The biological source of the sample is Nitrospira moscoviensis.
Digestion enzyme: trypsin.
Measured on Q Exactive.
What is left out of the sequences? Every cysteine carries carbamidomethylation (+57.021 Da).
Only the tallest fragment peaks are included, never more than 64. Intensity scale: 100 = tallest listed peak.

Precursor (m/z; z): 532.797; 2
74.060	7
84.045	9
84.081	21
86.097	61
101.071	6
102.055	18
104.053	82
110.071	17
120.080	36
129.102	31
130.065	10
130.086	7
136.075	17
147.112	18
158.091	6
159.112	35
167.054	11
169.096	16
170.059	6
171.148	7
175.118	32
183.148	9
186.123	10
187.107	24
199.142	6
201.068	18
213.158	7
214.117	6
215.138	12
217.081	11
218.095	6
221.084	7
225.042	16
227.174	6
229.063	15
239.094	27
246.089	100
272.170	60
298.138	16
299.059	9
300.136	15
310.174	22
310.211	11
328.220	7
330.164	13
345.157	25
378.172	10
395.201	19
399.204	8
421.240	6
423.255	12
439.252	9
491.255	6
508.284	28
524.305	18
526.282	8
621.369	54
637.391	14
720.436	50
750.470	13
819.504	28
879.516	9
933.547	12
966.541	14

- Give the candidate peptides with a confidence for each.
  {"MNVVLIGYR": "99%"}

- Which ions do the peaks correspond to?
  86.097 imm(L/I); 104.053 imm(M); 136.075 imm(Y); 158.091 y(1)-NH3; 171.148 internal-VV-CO; 175.118 y(1); 186.123 internal-NV-CO; 199.142 internal-VV; 213.158 internal-VL; 214.117 internal-NV; 218.095 a(2); 227.174 internal-LI; 229.063 b(2)-NH3; 246.089 b(2); 345.157 b(3); 378.172 y(3)-NH3; 395.201 y(3); 491.255 y(4)-NH3; 508.284 y(4); 621.369 y(5); 720.436 y(6); 819.504 y(7); 933.547 y(8)
Probably co-isolated: VSELLTLYK, charge 2, m/z 533.31; its peaks: 147.112 y(1); 187.107 b(2); 310.174 y(2); 423.255 y(3); 524.305 y(4); 637.391 y(5); 750.470 y(6); 879.516 y(7); 966.541 y(8)